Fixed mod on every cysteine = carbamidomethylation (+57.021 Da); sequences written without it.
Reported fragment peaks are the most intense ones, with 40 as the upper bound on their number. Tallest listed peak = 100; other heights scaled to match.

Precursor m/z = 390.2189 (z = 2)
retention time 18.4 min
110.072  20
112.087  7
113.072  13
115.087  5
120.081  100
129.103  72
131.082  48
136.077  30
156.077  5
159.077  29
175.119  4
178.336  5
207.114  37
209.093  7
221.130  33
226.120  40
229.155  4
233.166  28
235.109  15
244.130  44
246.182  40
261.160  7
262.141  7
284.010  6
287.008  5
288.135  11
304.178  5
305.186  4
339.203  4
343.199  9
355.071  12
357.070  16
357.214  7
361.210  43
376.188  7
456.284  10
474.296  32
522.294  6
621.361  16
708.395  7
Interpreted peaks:
246.18  y2 +KV
361.21  y3 +D
474.30  y4 +I
621.36  y5 +F
708.40  y6 +S
159.08  b2 +AS
229.16  y2-17
343.20  y3-18
456.28  y4-18
288.14  b3-18
131.08  a2
207.11  int SF-28
233.17  int FI-28
235.11  int SF
244.13  int DK
261.16  int FI
357.21  int IDK
376.19  int FID
120.08  imm F
Likeliest peptide: ASFIDKV (very high)
PTMs: none | Calculated mass: 778.4225 Da | Explained intensity: 62% | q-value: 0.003

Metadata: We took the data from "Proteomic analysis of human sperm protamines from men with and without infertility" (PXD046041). The origin of the sample is Homo sapiens. Sample details: material: sperm; extract: acid-extracted protamines, gel bands of protamine 1 and 2. Protease for the digest: chymotrypsin. Acquisition instrument: Orbitrap Fusion Lumos.